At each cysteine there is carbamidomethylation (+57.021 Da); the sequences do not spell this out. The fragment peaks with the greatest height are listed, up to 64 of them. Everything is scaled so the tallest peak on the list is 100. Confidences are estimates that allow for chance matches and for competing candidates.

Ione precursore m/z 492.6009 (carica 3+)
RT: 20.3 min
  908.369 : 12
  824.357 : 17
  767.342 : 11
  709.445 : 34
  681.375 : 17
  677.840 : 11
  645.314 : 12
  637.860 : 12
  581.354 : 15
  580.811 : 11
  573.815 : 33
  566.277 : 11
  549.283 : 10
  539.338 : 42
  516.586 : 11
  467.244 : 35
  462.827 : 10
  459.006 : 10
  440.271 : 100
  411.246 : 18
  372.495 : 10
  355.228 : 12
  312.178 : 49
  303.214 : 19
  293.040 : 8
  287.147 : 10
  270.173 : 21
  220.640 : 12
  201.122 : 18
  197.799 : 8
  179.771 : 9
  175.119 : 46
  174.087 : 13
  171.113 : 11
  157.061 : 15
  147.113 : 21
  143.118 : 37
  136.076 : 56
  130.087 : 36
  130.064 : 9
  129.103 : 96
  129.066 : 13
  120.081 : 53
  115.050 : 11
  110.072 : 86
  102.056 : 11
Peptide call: NSFRFN[+0.9840]GLVHRK
Reliability: high
Chemical formula: C66H102N22O17
Mass error: +1.0 ppm
Intensity explained: 58%
Backbone bonds with an ion: 8 of 11
Residues whose order the peaks leave open: F3-N6
Peaks accounted for:
| m/z | ion |
|---|---|
| 440.271 | y3 |
| 129.103 | y1-H2O |
| 110.072 | H immonium |
| 120.081 | F immonium |
| 539.338 | y4 |
| 143.118 | int(GL-CO) |
| 130.087 | y1-NH3 |
| 709.445 | y6 |
| 147.113 | y1 |
| 270.173 | y4++ |
| 303.214 | y2 |
| 824.357 | b7 |
| 681.375 | y11++ |
| 174.087 | a2 |
| 220.640 | y3++ |
| 355.228 | y6++ |
| 637.860 | y10++ |
| 171.113 | int(GL) |
| 767.342 | b6 |

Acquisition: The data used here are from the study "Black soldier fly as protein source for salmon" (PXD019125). The biological material was derived from Salmo salar. The study tested how diets with graded levels of black soldier fly larvae meal or paste, replacing part of the protein of a fishmeal and plant protein control diet, affect gut health, immune response and the skin mucus proteome of pre-smolt Atlantic salmon. Seven diets (two controls, three larvae meal levels, two larvae paste levels) were fed to triplicate tanks for seven weeks, and skin mucus from three fish per diet was analysed by label-free proteomics. Sample conditions: material: skin mucus; time: 7 weeks of feeding. Proteins were cut into peptides with trypsin. Data were collected with HCD fragmentation on Q Exactive.